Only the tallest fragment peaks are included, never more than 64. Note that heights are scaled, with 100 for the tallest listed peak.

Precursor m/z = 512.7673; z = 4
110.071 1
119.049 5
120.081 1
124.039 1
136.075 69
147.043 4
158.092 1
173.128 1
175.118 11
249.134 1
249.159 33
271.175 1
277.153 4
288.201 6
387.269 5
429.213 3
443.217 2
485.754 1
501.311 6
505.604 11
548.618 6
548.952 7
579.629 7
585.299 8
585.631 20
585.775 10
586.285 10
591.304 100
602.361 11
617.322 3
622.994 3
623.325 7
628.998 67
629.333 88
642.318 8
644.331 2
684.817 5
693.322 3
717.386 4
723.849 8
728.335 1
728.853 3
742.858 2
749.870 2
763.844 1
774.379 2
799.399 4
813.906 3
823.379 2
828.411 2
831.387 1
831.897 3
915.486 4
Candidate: YLQEARSREPTDTNVLR
ID confidence: 0.99
Modified residues: none
Formula: C86H142N28O30
Bond coverage: 12 of 16
Organism: Homo sapiens
Observed mass: 2047.040 Da
Order taken from the database: A5-R6, S7-E9, P10-T11
Explained peaks: 591.304 = y15(3+), 629.333 = y16(3+)+i, 136.075 = imm(Y), 628.998 = y16(3+), 249.159 = a2, 505.604 = y13(3+), 175.118 = y1, 602.361 = y5, 723.849 = b12(2+), 548.952 = y14(3+)+i, 501.311 = y4, 288.201 = y2, 548.618 = y14(3+), 387.269 = y3, 915.486 = y8, 277.153 = b2, 717.386 = y6, 813.906 = y14-NH3(2+), 774.379 = b13(2+), 644.331 = y11(2+), 271.175 = y2-NH3, 831.387 = b14(2+), 158.092 = y1-NH3

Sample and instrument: The sample comes from Homo sapiens. The peptides result from digestion with trypsin. Fragmentation was done with HCD.